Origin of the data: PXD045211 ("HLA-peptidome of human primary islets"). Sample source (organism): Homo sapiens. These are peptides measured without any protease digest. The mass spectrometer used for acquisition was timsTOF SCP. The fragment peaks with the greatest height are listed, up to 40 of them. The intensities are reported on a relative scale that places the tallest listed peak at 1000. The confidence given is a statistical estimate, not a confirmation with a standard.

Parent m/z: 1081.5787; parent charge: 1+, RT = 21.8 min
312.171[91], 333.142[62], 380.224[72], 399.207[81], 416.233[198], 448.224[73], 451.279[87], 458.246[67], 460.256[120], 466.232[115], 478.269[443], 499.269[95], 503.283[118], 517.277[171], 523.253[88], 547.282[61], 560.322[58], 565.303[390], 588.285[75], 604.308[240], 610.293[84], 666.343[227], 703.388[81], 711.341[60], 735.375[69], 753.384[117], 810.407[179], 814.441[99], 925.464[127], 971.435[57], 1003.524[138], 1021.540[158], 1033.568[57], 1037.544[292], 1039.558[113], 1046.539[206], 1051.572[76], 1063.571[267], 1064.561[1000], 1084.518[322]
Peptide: SYKVSTSGPR 99%
Formula: C46H76N14O16
Precursor error: +13.9 ppm
Bond coverage: 6 of 9
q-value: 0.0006
Protein match: Keratin, type II cytoskeletal 8 (KRT8, P05787)
Protein positions: 9-18
Species: Homo sapiens
Neutral mass: 1080.571 Da
Residues the ladder does not order: S1-K3, P9-R10
Fragment annotation: 333.142 int(STSG), 416.233 y4+, 478.269 b4+, 499.269 y5-H2O+, 517.277 y5+, 565.303 b5+, 604.308 y6+, 666.343 b6+, 703.388 y7+, 735.375 b7-H2O+, 753.384 b7+, 810.407 b8+, 814.441 y8-NH3+, 1063.571 parent-H2O+